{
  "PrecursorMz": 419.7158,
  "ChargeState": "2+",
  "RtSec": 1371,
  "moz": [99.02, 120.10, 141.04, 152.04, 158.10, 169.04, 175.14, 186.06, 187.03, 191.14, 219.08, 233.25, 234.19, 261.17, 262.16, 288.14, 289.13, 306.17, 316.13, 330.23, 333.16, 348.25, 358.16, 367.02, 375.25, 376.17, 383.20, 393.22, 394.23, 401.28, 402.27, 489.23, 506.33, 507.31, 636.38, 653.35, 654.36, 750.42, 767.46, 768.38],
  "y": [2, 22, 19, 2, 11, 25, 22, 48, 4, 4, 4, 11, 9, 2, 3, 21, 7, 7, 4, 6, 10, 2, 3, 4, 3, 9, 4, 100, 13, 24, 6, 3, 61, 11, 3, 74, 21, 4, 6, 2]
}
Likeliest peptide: ANFISMR (almost certain)
Modified residues: none; Formula: C36H59N11O10S; Error: +0.4 ppm; Intensity explained: 79%; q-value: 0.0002; Source protein: Ketol-acid reductoisomerase (NADP(+)) (ilvC, B8I1T8); Protein positions: 301-307; Taxon: Ruminiclostridium cellulolyticum; Neutral mass: 837.417 Da; Stretches of unproven order: none
Interpreted peaks:
y1	175.14
y2	306.17
y3	393.22
y4	506.33
y5	653.35
y6	767.46
b2	186.06
b3	333.16
y2-H2O	288.14
y3-NH3	376.17
y4-NH3	489.23
y6-NH3	750.42
b2-NH3	169.04
b3-NH3	316.13
a2 or y1-NH3	158.10
Imm-F	120.10
y3 M+1	394.23
y4 M+1	507.31
y5 M+1	654.36
y6 M+1	768.38

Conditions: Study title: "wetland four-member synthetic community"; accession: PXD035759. Cell pellets lysed in SDS/DTT buffer at 60 °C, TCA/acetone precipitation, filter-aided sample preparation with Trypsin/LysC digestion; 2D-LC-MS/MS, label-free, on an Orbitrap instrument. Sample details: organism: Ruminiclostridium cellulolyticum + Desulfovibrio vulgaris + Methanospirillum hungatei + Methanosaeta concilii; strain: H10 + Hildenborough + JF-1 + GP6; material: cells (quad-culture cell pellet); medium: modified VM medium with 10 g/L cellulose. Digestion protease: trypsin. The spectra come from LTQ Orbitrap Elite, and fragmentation was by HCD. Expect fragment mass errors of up to 0.5 m/z.